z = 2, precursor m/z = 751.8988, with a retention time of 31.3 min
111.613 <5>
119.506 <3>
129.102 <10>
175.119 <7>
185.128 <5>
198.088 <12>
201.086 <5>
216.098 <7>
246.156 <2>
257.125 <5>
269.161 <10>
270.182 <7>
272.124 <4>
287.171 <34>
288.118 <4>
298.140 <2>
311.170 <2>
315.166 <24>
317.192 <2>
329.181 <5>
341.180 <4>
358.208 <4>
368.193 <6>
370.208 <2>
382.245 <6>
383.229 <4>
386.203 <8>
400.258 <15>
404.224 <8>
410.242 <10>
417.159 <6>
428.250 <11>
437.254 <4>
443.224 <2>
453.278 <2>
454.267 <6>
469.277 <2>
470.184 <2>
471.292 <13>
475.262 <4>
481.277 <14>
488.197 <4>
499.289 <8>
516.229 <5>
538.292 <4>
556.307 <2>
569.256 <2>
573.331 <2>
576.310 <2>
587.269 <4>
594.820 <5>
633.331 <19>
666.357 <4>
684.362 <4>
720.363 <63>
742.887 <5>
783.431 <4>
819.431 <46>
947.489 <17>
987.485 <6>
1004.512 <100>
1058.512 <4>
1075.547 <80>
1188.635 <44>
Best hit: GTGVLAGQVSGTASAAR
How sure: 0.99
Modified residues: none
Monoisotopic mass: 1501.7849 Da
Matched intensity: 83%
Protein: RND efflux system, outer membrane lipoprotein, NodT family (Pden_3449, A1B7M6)
Protein's organism: Paracoccus denitrificans
Residues whose order the peaks leave open: G1-G3
Fragment assignments: 175.119 [y1+], 185.128 [int(LA)], 198.088 [b3-H2O+], 216.098 [b3+], 246.156 [y2+], 257.125 [int(AGQ)], 270.182 [int(GVL)], 287.171 [a4+], 315.166 [b4+], 317.192 [y3+], 370.208 [int(LAGQ)], 400.258 [a5+], 404.224 [y4+], 410.242 [b5-H2O+], 428.250 [b5+], 471.292 [a6+], 475.262 [y5+], 481.277 [b6-H2O+], 499.289 [b6+], 538.292 [b7-H2O+], 556.307 [b7+], 576.310 [y6+], 594.820 [y13++], 633.331 [y7+], 666.357 [b8-H2O+], 684.362 [b8+], 720.363 [y8+], 742.887 [p-H2O++], 783.431 [b9+], 819.431 [y9+], 947.489 [y10+], 987.485 [y11-NH3+], 1004.512 [y11+], 1058.512 [y12-NH3+], 1075.547 [y12+], 1188.635 [y13+]

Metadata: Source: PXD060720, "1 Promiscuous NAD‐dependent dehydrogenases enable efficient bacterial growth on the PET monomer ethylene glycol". Sample source (organism): Paracoccus denitrificans SD1. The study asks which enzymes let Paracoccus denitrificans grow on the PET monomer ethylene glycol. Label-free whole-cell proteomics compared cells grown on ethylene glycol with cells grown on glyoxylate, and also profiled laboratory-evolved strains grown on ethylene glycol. Protease used: trypsin. The instrument in this experiment was Orbitrap Exploris 480; ions were fragmented by HCD.